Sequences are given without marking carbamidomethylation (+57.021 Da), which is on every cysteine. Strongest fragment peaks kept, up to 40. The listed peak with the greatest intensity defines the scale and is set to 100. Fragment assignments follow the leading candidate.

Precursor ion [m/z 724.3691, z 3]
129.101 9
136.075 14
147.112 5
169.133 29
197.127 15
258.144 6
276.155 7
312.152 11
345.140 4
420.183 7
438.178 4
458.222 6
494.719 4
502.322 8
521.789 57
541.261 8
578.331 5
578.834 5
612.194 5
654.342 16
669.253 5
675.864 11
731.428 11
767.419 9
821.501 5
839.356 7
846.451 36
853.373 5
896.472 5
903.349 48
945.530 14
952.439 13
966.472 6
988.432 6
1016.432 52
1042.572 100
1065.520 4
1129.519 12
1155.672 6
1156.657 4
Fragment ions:
147.112,y(1)+
276.155,y(2)+
502.322,y(4)+
731.428,y(6)+
846.451,y(7)+
945.530,y(8)+
1042.572,y(9)+
521.789,y(9)++
1155.672,y(10)+
578.331,y(10)++
669.253,b(5)+
903.349,b(7)+
1016.432,b(8)+
1129.519,b(9)+
129.101,y(1)-H2O+
258.144,y(2)-H2O+
839.356,b(7)-CH4SO+
952.439,b(8)-CH4SO+
1065.520,b(9)-CH4SO+
169.133,internal PV-CO
197.127,internal PV
312.152,internal PVD
345.140,internal DTQ
458.222,internal DTQL
541.261,internal PVDTQ
654.342,internal PVDTQL
136.075,imm Y
578.834,y(10)++ M+1
Putative peptide: YKDM(+15.99)DYAILPVDTQLIEK (99%)
Modifications: oxidation on M4; Chemical formula: C98H155N21O32S; Calculated monoisotopic mass: 2170.0868 Da; Cleavages seen: 10 of 17; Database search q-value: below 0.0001; Taxon: Caenorhabditis elegans; Neutral mass: 2170.085 Da; Residues the ladder does not order: Y1-D5, Y6-A7, T13-Q14

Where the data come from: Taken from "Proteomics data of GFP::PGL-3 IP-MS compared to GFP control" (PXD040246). Sample: Caenorhabditis elegans. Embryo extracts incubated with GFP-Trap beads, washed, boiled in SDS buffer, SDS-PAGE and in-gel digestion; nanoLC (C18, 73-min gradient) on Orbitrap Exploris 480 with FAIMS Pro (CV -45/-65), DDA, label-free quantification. Experimental condition: material: embryos; treatment: heat stress (26 °C); extract: GFP-Trap immunoprecipitation. The enzyme used for digestion was trypsin. The mass spectrometer used was Orbitrap Exploris 480, with HCD as the fragmentation method.